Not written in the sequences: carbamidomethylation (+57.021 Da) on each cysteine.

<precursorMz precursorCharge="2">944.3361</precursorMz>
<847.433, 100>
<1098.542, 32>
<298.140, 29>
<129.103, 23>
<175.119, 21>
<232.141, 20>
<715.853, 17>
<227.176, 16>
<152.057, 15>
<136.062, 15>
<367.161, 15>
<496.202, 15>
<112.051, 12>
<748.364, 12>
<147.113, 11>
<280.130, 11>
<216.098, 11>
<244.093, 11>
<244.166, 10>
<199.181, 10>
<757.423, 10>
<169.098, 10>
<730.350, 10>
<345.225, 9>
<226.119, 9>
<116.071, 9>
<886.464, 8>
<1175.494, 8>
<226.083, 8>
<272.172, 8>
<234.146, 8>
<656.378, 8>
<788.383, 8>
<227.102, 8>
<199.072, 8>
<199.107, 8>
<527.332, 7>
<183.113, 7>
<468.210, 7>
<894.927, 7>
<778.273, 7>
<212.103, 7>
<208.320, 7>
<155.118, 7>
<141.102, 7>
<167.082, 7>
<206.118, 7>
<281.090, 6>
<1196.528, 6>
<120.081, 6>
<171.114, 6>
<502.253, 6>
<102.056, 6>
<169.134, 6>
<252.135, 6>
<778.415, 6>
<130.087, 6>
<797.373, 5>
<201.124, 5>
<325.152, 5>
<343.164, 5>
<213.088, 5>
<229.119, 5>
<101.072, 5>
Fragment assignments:
102.056	immonium E
175.119	y1+
183.113	b2-H3PO4+
232.141	y2+
281.090	b2+
298.140	b3-H3PO4+
345.225	y3+
527.332	y5-H3PO4+
656.378	y6-H3PO4+
757.423	y7-H3PO4+
886.464	y8-H3PO4+
1098.542	y10-H3PO4+
1196.528	y10+
Sequence: S[+79.9663]LDS[+79.9663]EPDETES[+79.9663]LLGR, probable
Modified residues: phosphorylation on S1, phosphorylation on S4 and phosphorylation on S11
Error: -2.6 ppm
Cleavages seen: 5 of 14
Order not shown by the fragments: S1-L2, D3-E5, P6-L12

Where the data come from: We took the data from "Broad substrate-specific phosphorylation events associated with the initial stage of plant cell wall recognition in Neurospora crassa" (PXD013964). The sample analysed here came from Neurospora crassa. The sample: strain: FGSC 2489; genotype: wild type; medium: Vogel's salts, pre-grown on 2% sucrose; treatment: D-xylose; dose: 2 mM; time: 2 minute; extract: IMAC phosphopeptide enrichment. MS instrument: Q Exactive.